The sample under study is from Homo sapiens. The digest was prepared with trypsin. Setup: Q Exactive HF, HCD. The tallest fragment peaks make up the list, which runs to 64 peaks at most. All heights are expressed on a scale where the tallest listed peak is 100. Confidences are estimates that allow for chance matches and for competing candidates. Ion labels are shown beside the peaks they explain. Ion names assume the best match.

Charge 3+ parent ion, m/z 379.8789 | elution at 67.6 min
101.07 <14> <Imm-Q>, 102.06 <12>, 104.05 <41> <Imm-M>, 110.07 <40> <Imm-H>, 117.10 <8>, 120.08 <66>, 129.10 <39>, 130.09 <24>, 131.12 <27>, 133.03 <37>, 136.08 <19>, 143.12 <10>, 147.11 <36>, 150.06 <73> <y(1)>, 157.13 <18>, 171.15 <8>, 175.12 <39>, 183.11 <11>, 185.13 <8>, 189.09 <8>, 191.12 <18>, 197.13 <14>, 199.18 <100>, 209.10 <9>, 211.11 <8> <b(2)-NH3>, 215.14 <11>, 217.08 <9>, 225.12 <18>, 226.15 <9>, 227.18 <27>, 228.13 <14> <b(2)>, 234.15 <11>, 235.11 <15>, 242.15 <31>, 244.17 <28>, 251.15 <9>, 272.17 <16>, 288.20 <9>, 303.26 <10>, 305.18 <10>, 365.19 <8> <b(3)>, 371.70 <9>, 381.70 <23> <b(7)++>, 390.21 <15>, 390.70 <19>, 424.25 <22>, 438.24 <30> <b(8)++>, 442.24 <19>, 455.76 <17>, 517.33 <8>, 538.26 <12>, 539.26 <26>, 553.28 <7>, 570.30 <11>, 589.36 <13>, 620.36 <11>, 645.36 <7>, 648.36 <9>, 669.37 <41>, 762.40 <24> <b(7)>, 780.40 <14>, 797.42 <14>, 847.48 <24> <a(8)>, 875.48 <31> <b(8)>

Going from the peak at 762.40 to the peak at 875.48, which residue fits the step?
A residue mass of 113.08, that of leucine or isoleucine (L/I), matches the observed gap of 113.08.

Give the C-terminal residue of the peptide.
It is methionine (M).

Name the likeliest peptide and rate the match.
#1 VQHRPSGLIM [98%]

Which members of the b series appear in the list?
b2, b3, b7 and b8.